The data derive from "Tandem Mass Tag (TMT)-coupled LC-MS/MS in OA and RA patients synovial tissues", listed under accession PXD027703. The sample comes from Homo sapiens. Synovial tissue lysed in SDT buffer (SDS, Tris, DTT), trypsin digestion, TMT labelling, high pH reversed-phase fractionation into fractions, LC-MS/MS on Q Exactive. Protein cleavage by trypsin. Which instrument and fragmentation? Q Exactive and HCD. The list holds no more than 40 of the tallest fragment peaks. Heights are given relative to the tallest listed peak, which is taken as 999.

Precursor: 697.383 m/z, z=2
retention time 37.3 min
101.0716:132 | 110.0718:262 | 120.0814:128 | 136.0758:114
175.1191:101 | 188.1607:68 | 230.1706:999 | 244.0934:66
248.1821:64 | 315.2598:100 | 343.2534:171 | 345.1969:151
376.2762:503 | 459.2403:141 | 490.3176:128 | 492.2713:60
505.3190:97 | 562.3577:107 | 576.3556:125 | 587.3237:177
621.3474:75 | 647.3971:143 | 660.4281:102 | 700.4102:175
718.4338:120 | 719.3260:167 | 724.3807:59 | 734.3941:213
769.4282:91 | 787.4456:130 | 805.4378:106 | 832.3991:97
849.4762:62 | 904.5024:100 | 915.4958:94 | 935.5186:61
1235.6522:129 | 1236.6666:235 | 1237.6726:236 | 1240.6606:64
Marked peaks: 376.28 (y1), 562.36 (y2), 935.52 (y5), 459.24 (b2), 719.33 (b4), 832.40 (b5), 787.45 (y4-NH3), 230.17 (tag ion)
Ranked matches: {"(tmt)-NDMELWK(tmt)": "very strong"}
PTMs: a TMT 6/10/11-plex tag on the N-terminus and a TMT 6/10/11-plex tag on K7
Formula: C57[13C]8H102N12[15N]2O17S
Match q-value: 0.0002
Protein match: Sterol 26-hydroxylase, mitochondrial (CYP27A1, Q02318)
Protein positions: 128-134
Protein's organism: Homo sapiens
Precursor neutral mass: 1392.751 Da